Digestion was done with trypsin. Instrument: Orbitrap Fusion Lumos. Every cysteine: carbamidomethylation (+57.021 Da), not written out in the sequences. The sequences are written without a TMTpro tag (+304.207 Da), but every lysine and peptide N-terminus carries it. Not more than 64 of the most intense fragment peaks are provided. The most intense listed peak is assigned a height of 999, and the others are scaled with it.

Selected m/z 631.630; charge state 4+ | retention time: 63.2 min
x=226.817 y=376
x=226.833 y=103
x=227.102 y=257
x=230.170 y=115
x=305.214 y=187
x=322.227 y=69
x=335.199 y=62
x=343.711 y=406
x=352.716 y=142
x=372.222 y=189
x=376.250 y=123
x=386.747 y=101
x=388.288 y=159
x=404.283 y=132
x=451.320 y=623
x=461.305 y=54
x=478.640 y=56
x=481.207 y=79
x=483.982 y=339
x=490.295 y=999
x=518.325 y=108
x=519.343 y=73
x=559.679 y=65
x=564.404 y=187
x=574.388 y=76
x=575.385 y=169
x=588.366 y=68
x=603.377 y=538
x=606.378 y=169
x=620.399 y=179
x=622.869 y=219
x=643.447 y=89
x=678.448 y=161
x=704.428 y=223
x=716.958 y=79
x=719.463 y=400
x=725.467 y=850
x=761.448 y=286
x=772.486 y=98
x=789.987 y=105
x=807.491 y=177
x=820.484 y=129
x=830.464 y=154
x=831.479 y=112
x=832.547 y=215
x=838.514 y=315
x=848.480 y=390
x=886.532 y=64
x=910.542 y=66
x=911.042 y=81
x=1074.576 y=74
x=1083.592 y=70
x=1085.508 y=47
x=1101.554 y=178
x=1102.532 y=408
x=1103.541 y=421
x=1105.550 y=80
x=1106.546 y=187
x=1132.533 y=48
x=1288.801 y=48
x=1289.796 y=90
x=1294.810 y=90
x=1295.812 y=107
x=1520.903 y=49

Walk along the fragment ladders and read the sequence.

Precursor neutral mass is 2522.491 Da (m/z 631.630, charge state 4+).

y series, read from the C-terminus, beginning at water plus a proton (19.018):
y1 451.320: +432.302 = K(+304.21)
y2 564.404: +113.084 = L/I
y3 678.448: +114.044 = N
y4 807.491: +129.043 = E
From the last y ion to the intact peptide (MH+): 1716.01 = unidentified residues

b ladder as read from the N-terminus, with a proton (1.007) as the base:
b1 376.250: +375.243 = A with the terminal +304.21
b2 490.295: +114.045 = N
b3 603.377: +113.082 = L/I
b4 704.428: +101.051 = T
b5 761.448: +57.020 = G
b6 848.480: +87.032 = S
b8 1074.576: +226.096 = a gap that could be E + P

Across the two ladders, b 1074.576 to the complement of y 807.491: 642.44 = unidentified residues

These steps get as far as ANLTGS[gap 226.096][gap 642.44]ENLK, leaving the gaps open. L = Leu or Ile.

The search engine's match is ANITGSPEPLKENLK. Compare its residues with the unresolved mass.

PE weighs 226.095, for the gap of 226.096.
PLK(tmtpro) weighs 642.439, for the gap of 642.44.
The peptide's calculated mass is 2522.489 Da.

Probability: 0.99
Peak annotations: {"227.102": "PE internal", "305.214": "cleaved tag", "376.250": "b1", "451.320": "y1", "483.982": "y7(3+)", "490.295": "b2", "564.404": "y2", "575.385": "a3", "603.377": "b3", "620.399": "y5(2+)", "643.447": "PLK internal", "678.448": "y3", "704.428": "b4", "716.958": "y7-NH3(2+)", "725.467": "y7(2+)", "761.448": "b5", "772.486": "EPLK internal", "789.987": "y8(2+)", "807.491": "y4", "820.484": "a6", "830.464": "b6-H2O", "838.514": "y9(2+)", "848.480": "b6", "886.532": "PLKEN internal", "910.542": "y11(2+)", "911.042": "y11(2+) isotope", "1074.576": "b8"}